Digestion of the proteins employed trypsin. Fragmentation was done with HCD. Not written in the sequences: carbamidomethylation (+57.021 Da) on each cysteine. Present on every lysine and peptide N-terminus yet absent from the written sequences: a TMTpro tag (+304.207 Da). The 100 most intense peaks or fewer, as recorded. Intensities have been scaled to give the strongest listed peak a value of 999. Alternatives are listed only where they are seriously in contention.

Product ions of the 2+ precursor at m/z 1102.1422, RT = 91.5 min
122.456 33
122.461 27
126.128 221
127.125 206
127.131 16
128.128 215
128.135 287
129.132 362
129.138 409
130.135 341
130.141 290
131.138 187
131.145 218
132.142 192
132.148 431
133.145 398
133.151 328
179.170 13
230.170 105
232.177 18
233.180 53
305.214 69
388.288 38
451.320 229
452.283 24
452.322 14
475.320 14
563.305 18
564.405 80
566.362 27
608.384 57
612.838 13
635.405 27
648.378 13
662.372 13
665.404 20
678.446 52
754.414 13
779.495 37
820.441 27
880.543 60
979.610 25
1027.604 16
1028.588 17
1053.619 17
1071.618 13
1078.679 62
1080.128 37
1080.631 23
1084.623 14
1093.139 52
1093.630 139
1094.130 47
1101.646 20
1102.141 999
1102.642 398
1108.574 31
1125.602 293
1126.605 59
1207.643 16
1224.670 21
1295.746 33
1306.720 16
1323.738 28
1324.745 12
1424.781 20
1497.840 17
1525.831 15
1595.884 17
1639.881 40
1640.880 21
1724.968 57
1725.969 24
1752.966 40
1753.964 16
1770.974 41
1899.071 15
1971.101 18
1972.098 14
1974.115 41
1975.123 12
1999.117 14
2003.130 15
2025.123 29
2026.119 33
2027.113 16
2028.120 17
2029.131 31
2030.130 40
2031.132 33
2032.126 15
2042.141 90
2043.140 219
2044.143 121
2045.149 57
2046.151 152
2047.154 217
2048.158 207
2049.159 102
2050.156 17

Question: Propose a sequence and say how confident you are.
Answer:
* FRGPFTDVVTTNLK - confident

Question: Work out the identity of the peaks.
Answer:
- 451.320: y1
- 564.405: y2
- 678.446: y3
- 779.495: y4
- 880.543: y5
- 979.610: y6
- 1078.679: y7
- 1595.884: y12
- 452.283: b1
- 608.384: b2
- 665.404: b3
- 1125.602: b7
- 563.305: b7++
- 1224.670: b8
- 612.838: b8++
- 1323.738: b9
- 662.372: b9++
- 1424.781: b10
- 1525.831: b11
- 1639.881: b12
- 820.441: b12++
- 1752.966: b13
- 648.378: b3-NH3
- 1108.574: b7-NH3
- 1207.643: b8-NH3
- 1306.720: b9-NH3
- 754.414: b11-H2O++
- 1295.746: a9
- 1497.840: a11
- 1724.968: a13
- 1093.139: precursor-H2O++
- 1093.630: precursor-NH3++
- 1102.141: precursor++
- 305.214: cleaved tag
- 126.128: reporter ion
- 127.125: reporter ion
- 127.131: reporter ion
- 128.128: reporter ion
- 128.135: reporter ion
- 129.132: reporter ion
- 129.138: reporter ion
- 130.135: reporter ion
- 130.141: reporter ion
- 131.138: reporter ion
- 131.145: reporter ion
- 132.142: reporter ion
- 132.148: reporter ion
- 133.145: reporter ion
- 133.151: reporter ion
- 452.322: y1 iso1
- 1094.130: precursor-NH3++ iso1
- 1102.642: precursor++ iso1
- 1126.605: b7 iso1
- 1324.745: b9 iso1
- 1640.880: b12 iso1
- 1725.969: a13 iso1
- 1753.964: b13 iso1

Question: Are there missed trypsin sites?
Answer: 1 in total, after R2.